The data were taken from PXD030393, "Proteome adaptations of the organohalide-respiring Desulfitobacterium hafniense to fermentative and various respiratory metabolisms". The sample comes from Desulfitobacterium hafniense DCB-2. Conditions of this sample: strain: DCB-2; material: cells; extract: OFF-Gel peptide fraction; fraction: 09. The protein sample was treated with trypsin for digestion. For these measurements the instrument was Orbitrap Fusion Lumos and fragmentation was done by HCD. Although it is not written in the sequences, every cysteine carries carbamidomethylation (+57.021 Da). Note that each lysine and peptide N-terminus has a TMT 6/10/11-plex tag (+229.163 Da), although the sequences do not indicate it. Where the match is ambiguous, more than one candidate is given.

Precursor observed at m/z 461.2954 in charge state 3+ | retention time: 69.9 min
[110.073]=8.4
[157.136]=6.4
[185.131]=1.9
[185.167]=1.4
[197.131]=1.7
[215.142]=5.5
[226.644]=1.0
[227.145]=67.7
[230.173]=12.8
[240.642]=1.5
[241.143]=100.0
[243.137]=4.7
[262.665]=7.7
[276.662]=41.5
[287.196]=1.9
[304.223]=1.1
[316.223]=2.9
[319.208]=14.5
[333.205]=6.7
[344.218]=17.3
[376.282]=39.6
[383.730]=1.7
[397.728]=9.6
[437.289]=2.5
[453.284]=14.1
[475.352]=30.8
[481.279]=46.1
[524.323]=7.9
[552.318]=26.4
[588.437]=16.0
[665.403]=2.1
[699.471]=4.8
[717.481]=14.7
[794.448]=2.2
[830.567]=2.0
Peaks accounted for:
* 110.073 = imm H
* 157.136 = int. AI-28
* 185.131 = int. AI
* 215.142 = int. IE-28
* 230.173 = whole tag
* 241.143 = b3^2
* 243.137 = int. IE
* 276.662 = b4^2
* 287.196 = b1
* 316.223 = a2
* 333.205 = b5^2
* 344.218 = b2
* 376.282 = y1
* 397.728 = b6^2
* 453.284 = a3
* 475.352 = y2
* 481.279 = b3
* 524.323 = a4
* 552.318 = b4
* 588.437 = y3
* 665.403 = b5
* 699.471 = y4-18
* 717.481 = y4
* 794.448 = b6
* 830.567 = y5
Proposed peptides: {"GGHAIELVK": "confident"}
Monoisotopic mass: 1380.8495 Da
Error: +10.8 ppm
Bond coverage: 8 of 8
Neutral mass: 1380.864 Da
Order not fixed by the main ion series: none